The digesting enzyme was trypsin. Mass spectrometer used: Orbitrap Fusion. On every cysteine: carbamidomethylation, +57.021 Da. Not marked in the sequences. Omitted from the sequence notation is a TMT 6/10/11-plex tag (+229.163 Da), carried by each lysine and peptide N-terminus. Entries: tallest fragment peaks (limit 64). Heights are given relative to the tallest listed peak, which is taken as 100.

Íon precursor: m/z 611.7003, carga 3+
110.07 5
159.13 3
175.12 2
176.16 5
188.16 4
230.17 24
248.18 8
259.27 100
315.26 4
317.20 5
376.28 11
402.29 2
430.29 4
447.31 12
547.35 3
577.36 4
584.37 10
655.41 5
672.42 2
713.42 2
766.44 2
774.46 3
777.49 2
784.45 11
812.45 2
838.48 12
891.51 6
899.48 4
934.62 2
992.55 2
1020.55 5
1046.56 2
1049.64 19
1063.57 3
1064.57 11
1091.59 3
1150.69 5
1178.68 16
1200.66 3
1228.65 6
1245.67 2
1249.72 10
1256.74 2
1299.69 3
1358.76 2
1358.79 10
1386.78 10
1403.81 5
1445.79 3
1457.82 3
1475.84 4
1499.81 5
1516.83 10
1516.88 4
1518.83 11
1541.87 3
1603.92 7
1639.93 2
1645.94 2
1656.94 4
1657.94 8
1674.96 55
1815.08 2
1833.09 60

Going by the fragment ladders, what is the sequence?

The neutral mass is 1832.079 Da for the 3+ precursor at m/z 611.7003.

From the C-terminus, the y series, with water plus one proton (19.018) as its origin:
y1 376.28: +357.26 = K(+229.16)
y2 447.31: +71.03 = A
y3 584.37: +137.06 = H
y4 655.41: +71.04 = A
y5 784.45: +129.04 = E
y6 899.48: +115.03 = D
y7 1256.74: +357.26 = K(+229.16)
y8 1403.81: +147.07 = F
y9 1516.88: +113.07 = L/I
Subtract the last y ion from the whole peptide (MH+): 316.21 = S with the terminal +229.16

b ions in order from the N-terminus, measured from a proton (1.007):
b1 317.20: +316.19 = S with the terminal +229.16
b2 430.29: +113.09 = L/I
b3 577.36: +147.07 = F
b4 934.62: +357.26 = K(+229.16)
b5 1049.64: +115.02 = D
b6 1178.68: +129.04 = E
b7 1249.72: +71.04 = A
b8 1386.78: +137.06 = H
b9 1457.82: +71.04 = A
From the final b ion to the full peptide (MH+, water subtracted): 357.26 = K(+229.16)

The matching peptide is SIFKDEAHAK; 1832.076 Da is its calculated mass. The mass differences alone cannot distinguish L from I.

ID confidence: high, 99%
Assigned peaks: 1833.09 p, 230.17 whole tag, 1049.64 b5, 1178.68 b6, 447.31 y2, 784.45 y5, 376.28 y1, 1386.78 b8, 584.37 y3, 1358.79 a8, 1249.72 b7, 655.41 y4, 317.20 b1, 1403.81 y8, 1150.69 a6, 110.07 imm H, 1516.88 y9, 577.36 b3, 899.48 y6, 430.29 b2, 1457.82 b9, 1256.74 y7, 402.29 a2, 934.62 b4, 766.44 y5-H2O